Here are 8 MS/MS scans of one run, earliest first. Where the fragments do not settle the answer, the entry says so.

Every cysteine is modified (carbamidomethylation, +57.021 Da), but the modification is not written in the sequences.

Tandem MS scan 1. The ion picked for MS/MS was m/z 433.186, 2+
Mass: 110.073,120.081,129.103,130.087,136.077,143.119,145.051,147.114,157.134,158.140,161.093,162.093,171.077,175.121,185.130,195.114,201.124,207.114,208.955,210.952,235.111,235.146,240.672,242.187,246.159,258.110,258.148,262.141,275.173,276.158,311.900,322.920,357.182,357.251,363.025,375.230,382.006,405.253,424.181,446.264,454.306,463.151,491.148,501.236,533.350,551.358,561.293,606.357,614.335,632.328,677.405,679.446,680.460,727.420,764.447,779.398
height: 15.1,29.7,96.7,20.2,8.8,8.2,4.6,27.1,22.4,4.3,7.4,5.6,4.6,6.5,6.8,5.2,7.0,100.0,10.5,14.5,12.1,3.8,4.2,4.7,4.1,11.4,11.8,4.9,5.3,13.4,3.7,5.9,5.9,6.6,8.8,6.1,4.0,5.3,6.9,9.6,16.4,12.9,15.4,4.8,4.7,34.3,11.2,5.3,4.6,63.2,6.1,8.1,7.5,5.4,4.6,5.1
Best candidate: MEDDIDK
Est. probability: 0.80
Other possibilities: something unlisted, 0.20
Assigned peaks: y1-H2O at 129.10; y1-NH3 at 130.09; y1 at 147.11; y2 at 262.14; y3 at 375.23; precursor-H2O 2+ at 424.18; a4 at 463.15; b4 at 491.15

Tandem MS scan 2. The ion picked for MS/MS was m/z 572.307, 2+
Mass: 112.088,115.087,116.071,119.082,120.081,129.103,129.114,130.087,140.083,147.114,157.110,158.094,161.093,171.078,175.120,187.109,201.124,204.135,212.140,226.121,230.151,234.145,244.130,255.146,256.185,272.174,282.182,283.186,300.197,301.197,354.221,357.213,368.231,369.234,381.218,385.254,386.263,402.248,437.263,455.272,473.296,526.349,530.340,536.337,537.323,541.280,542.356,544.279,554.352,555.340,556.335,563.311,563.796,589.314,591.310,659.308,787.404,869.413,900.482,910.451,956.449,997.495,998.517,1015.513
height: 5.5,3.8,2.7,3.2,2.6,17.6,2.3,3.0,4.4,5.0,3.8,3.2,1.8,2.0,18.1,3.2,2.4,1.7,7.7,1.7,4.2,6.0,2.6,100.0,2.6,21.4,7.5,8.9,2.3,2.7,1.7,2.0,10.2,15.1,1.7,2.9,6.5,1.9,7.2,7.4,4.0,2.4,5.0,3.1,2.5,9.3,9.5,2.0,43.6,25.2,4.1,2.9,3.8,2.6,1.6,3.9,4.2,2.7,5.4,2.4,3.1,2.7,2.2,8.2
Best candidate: KDLKDYFSK
Est. probability: 0.90
Molecular formula: C53H82N12O16
Assigned peaks: imm(F) at 120.08; y1-H2O at 129.10; y1-NH3 at 130.09; y1 at 147.11; b2-H2O at 226.12; y2 at 234.15; b2 at 244.13; b3 at 357.21; y3 at 381.22; y4 at 544.28; precursor-H2O 2+ at 563.31; precursor-NH3 2+ at 563.80; y5 at 659.31; y6 at 787.40; y7 at 900.48; b8 at 997.50; y8 at 1015.51

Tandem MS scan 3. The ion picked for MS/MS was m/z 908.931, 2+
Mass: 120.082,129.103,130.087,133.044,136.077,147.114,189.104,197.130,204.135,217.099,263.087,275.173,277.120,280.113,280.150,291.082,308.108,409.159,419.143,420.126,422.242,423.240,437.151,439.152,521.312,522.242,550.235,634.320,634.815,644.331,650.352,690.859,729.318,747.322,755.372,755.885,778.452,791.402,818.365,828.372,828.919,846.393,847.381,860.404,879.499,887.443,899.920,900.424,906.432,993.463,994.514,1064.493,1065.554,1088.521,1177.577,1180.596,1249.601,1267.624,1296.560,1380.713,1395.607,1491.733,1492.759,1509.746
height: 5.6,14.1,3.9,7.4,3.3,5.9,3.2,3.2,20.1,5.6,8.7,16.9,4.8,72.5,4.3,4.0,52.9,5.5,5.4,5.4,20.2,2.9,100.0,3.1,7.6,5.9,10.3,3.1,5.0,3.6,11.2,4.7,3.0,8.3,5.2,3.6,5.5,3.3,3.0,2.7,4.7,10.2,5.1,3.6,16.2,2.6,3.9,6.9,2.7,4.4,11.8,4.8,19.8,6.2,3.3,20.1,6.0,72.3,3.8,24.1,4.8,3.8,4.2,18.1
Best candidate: CFEISDADTKEVFAGK
Est. probability: 0.99
Molecular formula: C79H121N19O28S
Assigned peaks: imm(F) at 120.08; y1-H2O at 129.10; y1-NH3 at 130.09; a1 at 133.04; y1 at 147.11; y2 at 204.14; y3 at 275.17; internal FE at 277.12; a2 at 280.11; b2 at 308.11; a3 at 409.16; b3-H2O at 419.14; y4 at 422.24; b3 at 437.15; y5 at 521.31; a4 at 522.24; b4 at 550.24; y12 2+ at 634.32; y6 at 650.35; y13 2+ at 690.86; y14 2+ at 755.37; y7 at 778.45; y15 2+ at 828.92; y8 at 879.50; precursor-H2O 2+ at 899.92; precursor-NH3 2+ at 900.42; y9 at 994.51; y10 at 1065.55; y11 at 1180.60; y12-H2O at 1249.60; y12 at 1267.62; b11 at 1296.56; y13 at 1380.71; b12 at 1395.61; y14-H2O at 1491.73; y14 at 1509.75

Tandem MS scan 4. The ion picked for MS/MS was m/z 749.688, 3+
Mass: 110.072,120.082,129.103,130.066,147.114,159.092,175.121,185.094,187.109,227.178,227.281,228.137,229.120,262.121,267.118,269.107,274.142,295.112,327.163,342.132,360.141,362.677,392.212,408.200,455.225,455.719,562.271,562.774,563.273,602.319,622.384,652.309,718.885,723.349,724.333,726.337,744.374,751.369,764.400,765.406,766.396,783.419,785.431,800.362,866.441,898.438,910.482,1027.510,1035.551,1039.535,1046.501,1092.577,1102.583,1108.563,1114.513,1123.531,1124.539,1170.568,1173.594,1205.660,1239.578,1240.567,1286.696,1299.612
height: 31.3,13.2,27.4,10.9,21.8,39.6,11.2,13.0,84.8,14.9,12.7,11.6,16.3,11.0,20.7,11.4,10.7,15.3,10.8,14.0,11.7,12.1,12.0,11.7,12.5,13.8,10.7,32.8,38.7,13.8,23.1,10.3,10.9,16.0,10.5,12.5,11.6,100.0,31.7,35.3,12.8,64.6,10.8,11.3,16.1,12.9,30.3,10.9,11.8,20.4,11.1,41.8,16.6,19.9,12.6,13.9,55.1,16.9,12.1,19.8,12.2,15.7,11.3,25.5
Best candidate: HMFHVAWVDPEDPYKGYR
Est. probability: 0.90
Molecular formula: C105H143N27O27S
Assigned peaks: imm(H) at 110.07; imm(F) at 120.08; imm(W) at 159.09; y1 at 175.12; b2 at 269.11; internal DPE at 342.13; y6 2+ at 392.21; b7 2+ at 455.23; b9 2+ at 562.27; y9 2+ at 562.77; y9 2+ isotope at 563.27; b5 at 652.31; b6 at 723.35; y6-NH3 at 766.40; y6 at 783.42; y7 at 898.44; y8 at 1027.51; y17-H2O 2+ at 1046.50; b9 at 1123.53; y9 at 1124.54; y10 at 1239.58

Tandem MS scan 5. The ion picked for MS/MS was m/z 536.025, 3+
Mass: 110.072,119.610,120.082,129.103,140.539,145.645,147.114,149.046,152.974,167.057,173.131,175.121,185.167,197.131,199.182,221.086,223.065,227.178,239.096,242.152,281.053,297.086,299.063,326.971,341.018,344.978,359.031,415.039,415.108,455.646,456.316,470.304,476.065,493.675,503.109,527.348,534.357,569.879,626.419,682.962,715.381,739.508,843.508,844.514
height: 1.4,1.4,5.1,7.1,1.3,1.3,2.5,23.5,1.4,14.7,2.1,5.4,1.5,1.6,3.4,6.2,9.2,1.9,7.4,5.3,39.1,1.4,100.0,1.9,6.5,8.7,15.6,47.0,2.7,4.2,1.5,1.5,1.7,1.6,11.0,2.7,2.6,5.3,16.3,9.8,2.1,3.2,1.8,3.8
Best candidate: GAIILAKLSIVPVRR
Est. probability: 0.90
Molecular formula: C74H136N22O17
Assigned peaks: y1 at 175.12; b3 at 242.15; y12 3+ at 455.65; y8 2+ at 470.30; y4 at 527.35; y9 2+ at 534.36; y10 2+ at 569.88; y5 at 626.42; y12 2+ at 682.96; y6 at 739.51

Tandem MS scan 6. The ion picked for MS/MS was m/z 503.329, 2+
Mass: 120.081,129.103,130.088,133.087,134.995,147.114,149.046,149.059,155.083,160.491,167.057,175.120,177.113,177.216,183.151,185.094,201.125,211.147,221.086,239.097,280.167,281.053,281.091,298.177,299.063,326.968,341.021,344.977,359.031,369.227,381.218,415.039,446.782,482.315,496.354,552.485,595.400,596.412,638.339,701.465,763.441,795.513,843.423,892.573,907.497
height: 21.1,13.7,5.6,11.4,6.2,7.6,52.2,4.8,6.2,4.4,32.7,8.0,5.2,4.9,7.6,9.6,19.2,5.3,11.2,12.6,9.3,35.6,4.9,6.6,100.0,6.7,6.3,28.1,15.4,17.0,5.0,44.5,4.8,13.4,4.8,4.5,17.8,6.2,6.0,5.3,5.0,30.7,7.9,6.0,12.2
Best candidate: LPSLLLPPR
Est. probability: 0.99
Molecular formula: C48H84N12O11
Assigned peaks: y1 at 175.12; a2 at 183.15; b2 at 211.15; b3-H2O at 280.17; b3 at 298.18; y3 at 369.23; y8 2+ at 446.78; y4 at 482.32; y5 at 595.40; y7 at 795.51; y8 at 892.57

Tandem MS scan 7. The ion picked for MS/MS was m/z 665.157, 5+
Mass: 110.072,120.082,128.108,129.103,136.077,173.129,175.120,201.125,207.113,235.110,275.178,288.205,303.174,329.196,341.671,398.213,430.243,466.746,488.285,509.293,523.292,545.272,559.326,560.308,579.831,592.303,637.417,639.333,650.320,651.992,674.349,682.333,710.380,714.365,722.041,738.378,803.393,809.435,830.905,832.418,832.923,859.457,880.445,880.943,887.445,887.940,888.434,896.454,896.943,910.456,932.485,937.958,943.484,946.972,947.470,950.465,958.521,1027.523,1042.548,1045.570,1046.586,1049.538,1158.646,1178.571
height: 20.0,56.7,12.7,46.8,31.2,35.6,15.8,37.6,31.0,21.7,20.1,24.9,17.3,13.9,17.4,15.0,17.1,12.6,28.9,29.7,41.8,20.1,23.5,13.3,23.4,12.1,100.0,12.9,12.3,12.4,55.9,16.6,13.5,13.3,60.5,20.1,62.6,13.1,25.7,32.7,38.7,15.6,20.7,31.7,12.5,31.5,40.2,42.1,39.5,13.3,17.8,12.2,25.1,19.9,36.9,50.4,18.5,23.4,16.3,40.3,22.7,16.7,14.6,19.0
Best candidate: LKEREEFLIPIYHQVAVQFADLHDTPGR
Est. probability: 0.90
Molecular formula: C152H233N41O43
Assigned peaks: imm(H) at 110.07; imm(F) at 120.08; imm(Y) at 136.08; y1 at 175.12; y4-NH3 2+ at 207.11; y3 at 329.20; y6 2+ at 341.67; y7 2+ at 398.21; y4 at 430.24; b7 2+ at 466.75; b8 2+ at 523.29; y5 at 545.27; b9 2+ at 579.83; internal PIYHQ at 639.33; y17 3+ at 651.99; y6 at 682.33; y19 3+ at 722.04; y16-NH3 2+ at 887.45; y8 at 910.46; b7 at 932.49; y26 3+ at 1027.52; b8 at 1045.57; b9 at 1158.65
Probable second peptide in the scan: VTQDELKEVFEDAAEIR (3+, m/z 664.67): b2 at 201.13; y2 at 288.21; y4 at 488.29; y5 at 559.33; y6 at 674.35; y7 at 803.39; b8 at 943.48; y8 at 950.47; b9 at 1042.55; y9 at 1049.54; y10 at 1178.57

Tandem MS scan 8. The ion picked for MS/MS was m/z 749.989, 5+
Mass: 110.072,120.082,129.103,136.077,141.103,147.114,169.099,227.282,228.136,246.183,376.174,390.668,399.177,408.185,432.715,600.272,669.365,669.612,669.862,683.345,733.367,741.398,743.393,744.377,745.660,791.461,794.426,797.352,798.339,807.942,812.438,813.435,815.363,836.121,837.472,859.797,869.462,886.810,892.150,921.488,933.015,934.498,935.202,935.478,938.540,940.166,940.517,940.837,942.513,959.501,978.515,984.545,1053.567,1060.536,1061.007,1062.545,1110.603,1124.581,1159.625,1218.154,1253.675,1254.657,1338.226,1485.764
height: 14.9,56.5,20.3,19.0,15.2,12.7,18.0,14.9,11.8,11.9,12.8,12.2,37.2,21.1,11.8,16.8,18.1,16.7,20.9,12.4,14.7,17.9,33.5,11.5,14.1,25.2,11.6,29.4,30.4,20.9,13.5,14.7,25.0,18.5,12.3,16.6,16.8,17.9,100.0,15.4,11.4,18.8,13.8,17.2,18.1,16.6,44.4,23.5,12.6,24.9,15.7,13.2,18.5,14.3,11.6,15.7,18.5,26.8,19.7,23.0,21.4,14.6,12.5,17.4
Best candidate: QEVENNTLGSPAASELLEHLKPTYWFSAHLHVK
Est. probability: 0.90
Molecular formula: C170H257N45O51
Assigned peaks: imm(H) at 110.07; imm(F) at 120.08; y1-H2O at 129.10; imm(Y) at 136.08; internal PA-CO at 141.10; y1 at 147.11; internal PA at 169.10; y2 at 246.18; b5 at 600.27; y12 2+ at 743.39; y7 at 791.46; b7-H2O at 797.35; b7-NH3 at 798.34; y20 3+ at 812.44; b7 at 815.36; y21 3+ at 836.12; y22 3+ at 859.80; y23 3+ at 892.15; y8-NH3 at 921.49; y8 at 938.54; y25 3+ at 940.17; y17 2+ at 1053.57; y20 2+ at 1218.15; y21 2+ at 1253.68; y12 at 1485.76

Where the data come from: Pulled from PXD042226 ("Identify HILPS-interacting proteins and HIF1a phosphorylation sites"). Organism of origin: Homo sapiens. Conditions of this sample: material: RNA pull-down eluate; treatment: bait: biotinylated sense HILPS RNA. The proteins underwent trypsin digestion. Mass spectrometer Q Exactive, fragmentation HCD.